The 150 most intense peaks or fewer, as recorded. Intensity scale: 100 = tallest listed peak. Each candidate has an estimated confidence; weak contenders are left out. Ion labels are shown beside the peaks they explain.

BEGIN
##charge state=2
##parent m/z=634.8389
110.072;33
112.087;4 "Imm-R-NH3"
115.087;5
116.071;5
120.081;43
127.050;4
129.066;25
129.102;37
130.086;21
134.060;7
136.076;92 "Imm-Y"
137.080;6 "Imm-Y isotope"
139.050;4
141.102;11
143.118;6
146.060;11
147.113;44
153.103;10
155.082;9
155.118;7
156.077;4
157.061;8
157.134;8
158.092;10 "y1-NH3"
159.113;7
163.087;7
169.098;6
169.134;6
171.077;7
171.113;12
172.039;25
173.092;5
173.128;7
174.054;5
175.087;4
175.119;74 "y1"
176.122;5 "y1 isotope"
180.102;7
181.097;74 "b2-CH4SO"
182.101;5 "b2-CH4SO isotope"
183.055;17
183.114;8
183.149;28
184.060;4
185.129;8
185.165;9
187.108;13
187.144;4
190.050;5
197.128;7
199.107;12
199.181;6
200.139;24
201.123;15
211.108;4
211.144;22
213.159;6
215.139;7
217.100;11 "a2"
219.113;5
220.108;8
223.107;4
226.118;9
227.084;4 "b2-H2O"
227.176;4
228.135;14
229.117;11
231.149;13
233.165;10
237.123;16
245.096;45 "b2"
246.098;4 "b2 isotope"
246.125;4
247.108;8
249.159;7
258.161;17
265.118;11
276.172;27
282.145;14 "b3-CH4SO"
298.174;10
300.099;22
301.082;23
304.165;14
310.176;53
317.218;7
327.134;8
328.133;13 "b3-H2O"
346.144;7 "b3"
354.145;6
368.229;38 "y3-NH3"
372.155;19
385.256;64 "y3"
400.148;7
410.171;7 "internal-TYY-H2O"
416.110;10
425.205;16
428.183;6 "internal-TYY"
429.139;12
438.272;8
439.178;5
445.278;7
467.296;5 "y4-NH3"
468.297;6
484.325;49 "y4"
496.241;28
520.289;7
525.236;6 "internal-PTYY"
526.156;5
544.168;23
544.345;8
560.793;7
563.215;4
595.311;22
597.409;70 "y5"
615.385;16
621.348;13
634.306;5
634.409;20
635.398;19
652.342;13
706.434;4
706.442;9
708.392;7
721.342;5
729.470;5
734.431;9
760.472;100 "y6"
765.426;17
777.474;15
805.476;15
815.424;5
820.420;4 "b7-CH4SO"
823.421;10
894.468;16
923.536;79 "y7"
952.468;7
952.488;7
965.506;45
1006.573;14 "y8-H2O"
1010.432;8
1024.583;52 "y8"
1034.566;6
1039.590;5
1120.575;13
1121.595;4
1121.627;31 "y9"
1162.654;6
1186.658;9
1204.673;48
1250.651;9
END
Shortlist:
- M(ox)PTYYIVPLR | 0.99
PTMs: oxidation on M1
Formula: C60H93N13O15S
Calculated monoisotopic mass: 1267.6635 Da
Precursor error: -0.2 ppm
Bonds covered: 8 of 9
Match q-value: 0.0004
Stretches of unproven order: P8-L9

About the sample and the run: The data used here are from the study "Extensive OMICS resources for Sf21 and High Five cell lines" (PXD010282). Species in the dataset: Spodoptera frugiperda and Trichoplusia ni. Experimental condition: strain: Sf21; material: cells; extract: tryptic peptides, high pH reversed-phase prefractionated; method: MaxQuant Andromeda peak list, HCD FTMS. Cleaved with trypsin. Fragments with a clear isotope pattern were recalculated as singly charged ions.